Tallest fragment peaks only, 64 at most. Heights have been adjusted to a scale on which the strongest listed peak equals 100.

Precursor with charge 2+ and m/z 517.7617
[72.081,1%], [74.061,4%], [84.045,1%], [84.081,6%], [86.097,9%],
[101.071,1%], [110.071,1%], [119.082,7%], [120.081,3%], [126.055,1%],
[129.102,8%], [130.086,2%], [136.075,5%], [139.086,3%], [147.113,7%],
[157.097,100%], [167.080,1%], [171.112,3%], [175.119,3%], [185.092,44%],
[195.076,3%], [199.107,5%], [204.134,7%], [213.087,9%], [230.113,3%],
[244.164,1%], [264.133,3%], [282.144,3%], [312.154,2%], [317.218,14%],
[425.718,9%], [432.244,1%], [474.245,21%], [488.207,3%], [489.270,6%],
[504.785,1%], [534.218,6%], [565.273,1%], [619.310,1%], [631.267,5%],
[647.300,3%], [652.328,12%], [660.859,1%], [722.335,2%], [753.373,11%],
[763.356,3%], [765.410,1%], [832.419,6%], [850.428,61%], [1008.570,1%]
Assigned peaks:
147.11 y1
204.13 y2
317.22 y3
432.24 y4
489.27 y5
652.33 y6
753.37 y7
850.43 y8
425.72 y8 2+
474.25 y9 2+
185.09 b2
282.14 b3
129.10 y1-H2O
130.09 y1-NH3
832.42 y8-H2O
167.08 b2-H2O
264.13 b3-H2O
157.10 a2
171.11 int(LG)
199.11 int(PT)
534.22 int(PTYGD)
631.27 int(PPTYGD)
647.30 int(PTYGDL)
74.06 immonium T
84.08 immonium K-NH3
86.10 immonium L/I
136.08 immonium Y
Top hit: SPPTYGDLGK, 0.99
Modified residues: none; Precursor error: +0.8 ppm; Matched intensity: 87%; Bonds covered: 9 of 9; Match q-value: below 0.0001; Precursor neutral mass: 1033.509 Da; Order not fixed by the main ion series: none

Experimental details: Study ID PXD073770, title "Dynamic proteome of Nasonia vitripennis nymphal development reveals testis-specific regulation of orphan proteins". Species sampled: Nasonia vitripennis. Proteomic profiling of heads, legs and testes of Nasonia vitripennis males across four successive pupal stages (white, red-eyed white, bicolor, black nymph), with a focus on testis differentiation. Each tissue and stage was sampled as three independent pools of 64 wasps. Digestion protease: trypsin. Acquired on Q Exactive HF.